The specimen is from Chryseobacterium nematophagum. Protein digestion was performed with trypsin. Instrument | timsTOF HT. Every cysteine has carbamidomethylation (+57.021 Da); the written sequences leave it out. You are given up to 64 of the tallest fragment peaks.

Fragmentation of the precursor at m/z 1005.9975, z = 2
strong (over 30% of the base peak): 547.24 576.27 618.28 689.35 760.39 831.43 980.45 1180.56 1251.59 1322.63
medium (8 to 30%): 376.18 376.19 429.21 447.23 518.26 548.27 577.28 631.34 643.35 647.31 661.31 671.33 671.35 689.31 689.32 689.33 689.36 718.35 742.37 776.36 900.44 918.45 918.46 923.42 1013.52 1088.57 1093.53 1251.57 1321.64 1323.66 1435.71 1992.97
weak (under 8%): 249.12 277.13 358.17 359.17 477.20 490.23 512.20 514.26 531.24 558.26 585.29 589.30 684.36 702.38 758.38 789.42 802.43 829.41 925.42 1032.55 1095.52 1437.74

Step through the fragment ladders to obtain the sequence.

Neutral precursor mass: 2009.980 Da, from m/z 1005.9975 at charge 2+.

y ions in order from the C-terminus, measured from water plus a proton (19.018):
y? 376.18: +357.16 = an unassigned stretch
y? 490.23: +114.05 = N
y? 547.24: +57.01 = G
y? 618.28: +71.04 = A
y? 689.32: +71.04 = A
y? 776.36: +87.04 = S
y? 923.42: +147.06 = F
y? 980.45: +57.03 = G
y? 1093.53: +113.08 = L/I
y? 1180.56: +87.03 = S
y? 1251.59: +71.03 = A
y? 1322.63: +71.04 = A
y? 1435.71: +113.08 = L/I
MH+ - last y ion: 575.28 = an unassigned stretch

b series (read from the N-terminus; start 1.007, a proton):
b? 376.19: +375.18 = an unassigned stretch
b? 447.23: +71.04 = A
b? 576.27: +129.04 = E
b? 689.35: +113.08 = L/I
b? 760.39: +71.04 = A
b? 831.43: +71.04 = A
b? 918.46: +87.03 = S
b? 1088.57: +170.11 = a mass that would fit A + V, or G + L/I

Sequence with mass gaps: (375.18 Da)AELAASLGFSAAGN(357.16 Da). Any L could be I.

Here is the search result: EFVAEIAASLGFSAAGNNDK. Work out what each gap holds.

- EFV: calculated 375.179, observed 375.18
- NDK: calculated 357.165, observed 357.16
Whole peptide: calculated 2009.969 Da, measured 2009.980.

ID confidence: high, 99%
Fragment matches: 376.18 (y3), 490.23 (y4), 547.24 (y5), 618.28 (y6), 689.32 (y7), 776.36 (y8), 923.42 (y9), 980.45 (y10), 1093.53 (y11), 1180.56 (y12), 1251.59 (y13), 1322.63 (y14), 1435.71 (y15), 718.35 (y15^2+), 376.19 (b3), 447.23 (b4), 576.27 (b5), 689.35 (b6), 760.39 (b7), 831.43 (b8), 918.46 (b9), 1088.57 (b11), 358.17 (b3-H2O), 429.21 (b4-H2O), 558.26 (b5-H2O), 671.35 (b6-H2O), 742.37 (b7-H2O), 900.44 (b9-H2O), 1013.52 (b10-H2O), 249.12 (a2), 548.27 (a5)